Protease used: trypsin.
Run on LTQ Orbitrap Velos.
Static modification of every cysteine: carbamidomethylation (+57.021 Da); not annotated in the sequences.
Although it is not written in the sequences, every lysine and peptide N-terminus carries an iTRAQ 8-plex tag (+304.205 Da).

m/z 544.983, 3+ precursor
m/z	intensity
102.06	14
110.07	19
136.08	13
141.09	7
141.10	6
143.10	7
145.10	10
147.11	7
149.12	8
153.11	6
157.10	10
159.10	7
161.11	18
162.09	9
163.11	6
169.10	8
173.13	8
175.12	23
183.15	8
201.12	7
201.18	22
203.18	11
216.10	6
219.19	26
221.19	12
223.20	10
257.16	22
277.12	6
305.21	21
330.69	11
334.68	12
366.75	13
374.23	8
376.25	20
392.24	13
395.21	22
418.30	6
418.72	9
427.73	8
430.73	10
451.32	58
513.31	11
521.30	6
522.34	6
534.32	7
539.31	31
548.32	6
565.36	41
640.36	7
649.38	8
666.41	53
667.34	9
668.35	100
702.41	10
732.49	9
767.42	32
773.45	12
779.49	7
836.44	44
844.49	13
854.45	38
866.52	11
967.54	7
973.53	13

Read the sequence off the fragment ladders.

Taking the precursor at m/z 544.983 with its charge of 3+, we get a neutral mass of 1631.927 Da.

Reading the y ions from the C-terminus, with water plus a proton (19.018) as the start:
y1 451.32: +432.30 = K(+304.21)
y2 565.36: +114.04 = N
y3 666.41: +101.05 = T
y4 779.49: +113.08 = L/I
y5 866.52: +87.03 = S
Gap between the last y ion and the whole peptide (MH+): 766.41 = a gap (residues unknown)

b ladder (N-terminus first), start = proton (1.007):
b1 392.24: +391.23 = S with the terminal +304.21
b2 539.31: +147.07 = F
b3 668.35: +129.04 = E
b4 767.42: +99.07 = V
b5 854.45: +87.03 = S
b6 967.54: +113.09 = L/I
From the last b ion to the whole peptide (MH+ - H2O): 647.38 = a gap (residues unknown)

The matched peptide is SFEVSLTNK, calculated mass 1631.934 Da. The masses do not tell L from I, so that choice is not read from the ladders.

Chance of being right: 99%
Annotation: 102.06 is immonium E; 173.13 is internal SL-CO; 201.12 is internal SL; 216.10 is internal TN; 277.12 is internal FE; 305.21 is whole tag; 392.24 is b1+; 451.32 is y1+; 521.30 is b2-H2O+; 539.31 is b2+; 565.36 is y2+; 640.36 is a3+; 649.38 is y3-NH3+; 666.41 is y3+; 668.35 is b3+; 767.42 is b4+; 779.49 is y4+; 836.44 is b5-H2O+; 854.45 is b5+; 866.52 is y5+; 967.54 is b6+